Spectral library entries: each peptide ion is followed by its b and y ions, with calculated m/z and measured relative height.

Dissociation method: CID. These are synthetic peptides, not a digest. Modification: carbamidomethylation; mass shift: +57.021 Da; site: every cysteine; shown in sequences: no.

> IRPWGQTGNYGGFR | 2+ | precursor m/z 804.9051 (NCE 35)
270.192 15 b2
322.187 1 y2
367.245 1 b3
379.209 2 y3
420.230 1 b7++
436.206 6 y8++
436.230 6 y4
500.236 1 y9++
505.762 1 b9++
553.325 5 b4
587.294 1 b10++
599.294 7 y5
610.346 3 b5
615.804 1 b11++
621.786 2 y11++
644.315 2 b12++
670.313 42 y12++
713.337 4 y6
717.849 1 b13++
738.405 6 b6
748.363 7 y13++
770.358 13 y7
839.452 3 b7
871.406 15 y8
896.474 3 b8
999.464 7 y9
1010.517 9 b9
1056.486 32 y10
1173.580 7 b10
1230.601 6 b11
1242.565 6 y11
1287.623 6 b12
1339.618 100 y12
1434.691 9 b13

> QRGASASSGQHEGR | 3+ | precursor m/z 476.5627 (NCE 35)
175.119 2 y1
232.140 24 y2
249.625 38 y4++
285.167 12 b2
286.151 4 b6++
329.667 6 b7++
342.165 5 y6++
342.188 5 b3
361.183 71 y3
373.183 4 b8++
385.681 28 y7++
401.694 6 b9++
413.226 13 b4
429.197 39 y8++
464.715 100 y9++
465.723 13 b10++
498.242 77 y4
500.258 3 b5
508.231 5 y10++
534.253 16 b11++
571.295 29 b6
572.260 18 y12++
626.300 19 y5
650.311 8 y13++
658.327 18 b7
683.322 32 y6
745.359 7 b8
770.354 17 y7
802.380 7 b9
857.386 4 y8
930.439 9 b10

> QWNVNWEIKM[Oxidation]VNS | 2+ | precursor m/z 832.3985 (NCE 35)
315.145 8 b2
319.161 3 y3
354.191 1 y6++
429.188 8 b3
466.197 13 y4
528.257 11 b4
594.292 85 y5
618.308 3 y10++
642.299 13 b5
673.322 16 b10++
675.330 2 y11++
707.376 37 y6
722.856 78 b11++
768.369 11 y12++
779.877 100 b12++
836.418 1 y7
957.421 16 b7
1022.498 22 y8
1070.505 41 b8
1136.541 44 y9
1198.600 17 b9
1235.609 8 y10
1345.636 7 b10
1349.652 19 y11
1444.704 18 b11
1535.731 1 y12

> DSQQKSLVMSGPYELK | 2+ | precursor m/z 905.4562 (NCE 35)
260.197 2 y2
331.125 4 b3
389.239 1 y3
459.183 15 b4
509.255 1 b9++
512.263 1 y9++
552.303 1 y4
568.805 3 y10++
581.282 2 b11++
587.278 5 b5
612.321 1 y11++
629.808 3 b12++
649.356 11 y5
674.310 8 b6
676.368 5 y12++
706.377 28 y6
711.340 1 b13++
740.397 11 y13++
793.409 43 y7
804.427 8 y14++
832.403 8 b15++
847.943 100 y15++
886.463 33 b8
924.450 79 y8
1017.503 15 b9
1023.518 46 y9
1104.535 13 b10
1136.602 24 y10
1161.557 7 b11
1223.634 87 y11
1258.610 1 b12
1351.729 22 y12
1421.673 4 b13
1479.788 4 y13
1550.716 11 b14
1607.846 1 y14
1663.800 5 b15

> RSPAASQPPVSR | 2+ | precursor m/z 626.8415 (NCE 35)
175.119 1 y1
244.140 8 b2
262.151 3 y2
285.653 1 b6++
342.195 2 y6++
349.683 2 b7++
361.219 1 y3
398.209 10 b8++
412.230 6 b4
421.230 1 y8++
446.735 4 b9++
456.749 1 y9++
458.272 4 y4
483.267 11 b5
496.270 9 b10++
505.275 7 y10++
548.791 2 y11++
555.325 59 y5
570.299 10 b6
683.383 9 y6
698.358 100 b7
770.416 14 y7
795.411 6 b8
841.453 13 y8
892.464 1 b9
912.490 5 y9
991.532 23 b10
1009.543 87 y10
1078.564 36 b11
1096.575 64 y11

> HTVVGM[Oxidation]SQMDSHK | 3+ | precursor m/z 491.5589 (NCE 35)
147.113 4 y1
186.106 4 y3++
219.129 2 b4++
239.114 15 b2
243.619 4 y4++
284.172 2 y2
309.139 13 y5++
321.157 28 b6++
338.182 10 b3
364.673 36 b7++
371.204 18 y3
373.169 13 y6++
416.685 17 y7++
428.703 11 b8++
437.251 21 b4
494.223 10 b9++
494.272 10 b5
518.713 13 y9++
568.247 16 y10++
595.252 8 b11++
617.271 100 y5
641.308 36 b6
663.782 28 b12++
668.305 53 y12++
728.340 9 b7
745.330 18 y6
832.362 19 y7
856.398 8 b8
979.397 1 y8
1036.419 2 y9
1135.487 1 y10
1189.498 1 b11

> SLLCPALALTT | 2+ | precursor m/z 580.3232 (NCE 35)
201.123 4 b2
221.113 2 y2
314.207 9 b3
334.197 2 y3
405.234 10 y4
474.238 15 b4
518.318 2 y5
571.291 100 b5
589.356 1 y6
642.328 2 b6
686.408 10 y7
755.412 28 b7
826.449 7 b8
846.439 5 y8
939.533 7 b9
959.523 3 y9
1040.581 1 b10

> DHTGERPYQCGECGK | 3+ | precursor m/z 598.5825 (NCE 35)
177.574 1 b3++
204.134 1 y2
206.085 1 b4++
247.107 1 y4++
253.093 20 b2
348.657 1 b6++
354.141 3 b3
364.165 8 y3
397.183 1 b7++
411.162 1 b4
478.715 1 b8++
493.208 1 y4
540.205 1 b5
542.744 2 b9++
549.721 2 y9++
550.229 2 y5
622.759 2 b10++
627.771 4 y10++
692.293 2 y11++
696.306 1 b6
710.260 2 y6
715.791 12 b12++
720.803 49 y12++
771.327 100 y13++
795.807 2 b13++
824.317 4 b14++
838.318 1 y7
956.422 1 b8
1001.382 1 y8
1084.481 1 b9
1098.434 1 y9
1244.511 1 b10
1301.533 1 b11
1430.575 1 b12
1440.599 1 y12

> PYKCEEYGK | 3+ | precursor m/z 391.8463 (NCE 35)
147.113 24 y1
184.102 7 y3++
195.113 8 b3++
204.134 12 y2
261.123 18 b2
275.128 13 b4++
313.145 15 y5++
339.649 20 b5++
404.171 9 b6++
457.208 57 y7++
485.702 26 b7++
496.240 53 y4
514.213 57 b8++
538.740 100 y8++
549.249 5 b4
625.283 7 y5
678.292 4 b5
785.313 15 y6
807.334 3 b6
970.398 1 b7

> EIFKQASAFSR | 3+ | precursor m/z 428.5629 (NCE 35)
175.119 3 y1
205.113 16 y3++
240.632 16 y4++
243.134 5 b2
262.151 26 y2
284.148 27 y5++
319.666 6 y6++
323.682 1 b5++
359.200 3 b6++
383.696 8 y7++
390.202 2 b3
402.716 5 b7++
409.219 100 y3
438.235 3 b8++
447.743 38 y8++
480.257 71 y4
518.297 1 b4
521.277 40 y9++
555.285 2 b10++
567.289 46 y5
638.326 2 y6
646.356 1 b5
717.393 1 b6
766.384 1 y7
804.425 1 b7

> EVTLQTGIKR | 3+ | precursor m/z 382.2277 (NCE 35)
152.111 1 y2++
175.119 1 y1
208.653 1 y3++
229.118 1 b2
237.163 3 y4++
287.687 26 y5++
303.214 1 y2
330.166 1 b3
351.716 100 y6++
408.259 43 y7++
416.298 1 y3
458.782 65 y8++
473.319 1 y4
485.782 1 b9++
508.317 1 y9++
574.367 1 y5
702.426 1 y6
815.510 1 y7

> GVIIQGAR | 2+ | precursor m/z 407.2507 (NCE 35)
157.097 14 b2
175.119 4 y1
216.122 1 y4++
246.156 5 y2
270.181 41 b3
272.664 3 y5++
303.178 48 y3
329.206 100 y6++
383.265 38 b4
431.236 58 y4
511.324 28 b5
544.320 76 y5
568.345 4 b6
639.382 5 b7
657.404 53 y6

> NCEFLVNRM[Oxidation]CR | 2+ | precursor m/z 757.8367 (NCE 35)
275.081 13 b2
335.150 9 y2
376.668 4 y5++
404.123 9 b3
426.202 11 y6++
482.185 24 y3
517.248 16 b8++
551.192 22 b4
556.279 100 y8++
620.800 24 y9++
638.286 9 y4
664.276 20 b5
700.815 38 y10++
752.329 1 y5
763.344 5 b6
851.397 2 y6
877.387 6 b7
1033.488 31 b8
1111.550 1 y8
1180.524 6 b9
1240.593 2 y9
1340.554 12 b10

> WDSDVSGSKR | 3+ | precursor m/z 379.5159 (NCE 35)
152.111 1 y2++
175.119 4 y1
224.137 7 y4++
267.653 21 y5++
302.114 20 b2
303.214 4 y2
317.188 78 y6++
389.146 2 b3
390.246 2 y3
418.217 100 y8++
447.267 11 y4
475.731 97 y9++
481.714 5 b9++
504.173 11 b4
534.299 10 y5
603.241 1 b5
633.368 1 y6
748.395 1 y7
835.427 1 y8